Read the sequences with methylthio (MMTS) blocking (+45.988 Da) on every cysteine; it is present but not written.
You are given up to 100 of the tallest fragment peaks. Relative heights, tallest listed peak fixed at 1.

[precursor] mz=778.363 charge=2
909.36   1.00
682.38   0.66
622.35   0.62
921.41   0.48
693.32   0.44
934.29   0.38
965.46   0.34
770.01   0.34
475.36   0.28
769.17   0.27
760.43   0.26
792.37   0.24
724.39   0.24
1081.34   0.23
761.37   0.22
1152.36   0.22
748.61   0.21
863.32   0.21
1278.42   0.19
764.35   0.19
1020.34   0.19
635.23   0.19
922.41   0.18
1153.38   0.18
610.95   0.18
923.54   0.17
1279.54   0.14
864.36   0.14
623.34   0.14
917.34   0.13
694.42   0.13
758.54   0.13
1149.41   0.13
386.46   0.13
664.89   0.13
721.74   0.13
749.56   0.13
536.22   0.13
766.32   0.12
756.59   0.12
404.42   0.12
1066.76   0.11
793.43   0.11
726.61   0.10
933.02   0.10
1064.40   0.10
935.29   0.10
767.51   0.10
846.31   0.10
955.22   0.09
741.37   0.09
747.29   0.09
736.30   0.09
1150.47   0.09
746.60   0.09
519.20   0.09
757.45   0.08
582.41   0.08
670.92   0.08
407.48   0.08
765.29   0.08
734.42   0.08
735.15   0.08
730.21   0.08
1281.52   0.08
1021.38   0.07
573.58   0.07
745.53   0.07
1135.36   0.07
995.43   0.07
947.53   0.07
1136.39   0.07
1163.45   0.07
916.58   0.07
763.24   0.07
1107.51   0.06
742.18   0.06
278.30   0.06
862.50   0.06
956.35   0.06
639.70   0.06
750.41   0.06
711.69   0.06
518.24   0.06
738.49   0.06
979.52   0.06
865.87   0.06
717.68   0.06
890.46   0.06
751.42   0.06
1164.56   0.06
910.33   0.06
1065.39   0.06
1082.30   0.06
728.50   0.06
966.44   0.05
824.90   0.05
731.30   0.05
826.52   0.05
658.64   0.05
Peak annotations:
* 475.36 = y4
* 622.35 = y5 +F
* 693.32 = y6 +A
* 792.37 = y7 +V
* 921.41 = y8 +E
* 1020.34 = y9 +V
* 1149.41 = y10 +E
* 1278.42 = y11 +E
* 536.22 = b4
* 635.23 = b5 +V
* 764.35 = b6 +E
* 863.32 = b7 +V
* 934.29 = b8 +A
* 1081.34 = b9 +F
* 1152.36 = b10 +A
* 1281.52 = b11 +E
* 518.24 = b4-H2O
* 519.20 = b4-NH3
* 747.29 = b6-NH3
* 846.31 = b7-NH3
* 917.34 = b8-NH3
* 1064.40 = b9-NH3
* 1135.36 = b10-NH3
* 769.17 = p-H2O++
* 623.34 = y5 isotope
* 694.42 = y6 isotope
* 765.29 = b6 isotope
* 793.43 = y7 isotope
* 864.36 = b7 isotope
* 922.41 = y8 isotope
* 935.29 = b8 isotope
* 1021.38 = y9 isotope
* 1065.39 = b9-NH3 isotope
* 1082.30 = b9 isotope
* 1150.47 = y10 isotope
* 1153.38 = b10 isotope
* 1279.54 = y11 isotope
Match: NYEEVEVAFAEQK
Reliability: very strong, 99%
Next best: none close
Mods: none | Elemental formula: C69H102N16O25 | Intensity explained: 46% | Bond coverage: 10 of 12 | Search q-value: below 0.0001 | Protein: Tyrosine--tRNA ligase (BEMITA_LOCUS8040, A0A9P0ADE3) | Protein positions: 295-307 | Protein's organism: Bemisia tabaci | Order not fixed by the main ion series: N1-Y2, Q12-K13

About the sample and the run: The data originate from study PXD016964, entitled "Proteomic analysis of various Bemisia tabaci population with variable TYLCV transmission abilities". The biological source of the sample is Bemisia tabaci. Conditions of this sample: material: whole adult insects; medium: cotton seedlings. The protease here was trypsin. Run on LTQ Orbitrap Velos. Expect fragment mass errors of up to 0.5 m/z.